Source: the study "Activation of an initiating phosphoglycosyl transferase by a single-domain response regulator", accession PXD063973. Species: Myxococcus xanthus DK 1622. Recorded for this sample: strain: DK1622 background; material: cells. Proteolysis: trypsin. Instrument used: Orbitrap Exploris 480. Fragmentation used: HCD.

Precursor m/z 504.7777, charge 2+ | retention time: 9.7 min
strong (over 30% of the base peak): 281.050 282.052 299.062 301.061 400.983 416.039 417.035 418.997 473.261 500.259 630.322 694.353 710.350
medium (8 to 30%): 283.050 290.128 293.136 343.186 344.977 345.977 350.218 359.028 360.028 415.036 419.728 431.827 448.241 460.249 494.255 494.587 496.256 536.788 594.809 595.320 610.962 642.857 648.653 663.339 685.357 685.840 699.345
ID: LGKDVAYSR (0.90)
Modified residues: none
Chemical formula: C44H73N13O14
Precursor error: +0.8 ppm
Bonds covered: 5 of 8
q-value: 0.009
Source protein: Antifreeze protein (MXAN_5582, Q1D0V2)
Protein positions: 234-242
Assignments:
496.256 → y4
595.320 → y5
710.350 → y6
419.728 → y7²⁺
448.241 → y8²⁺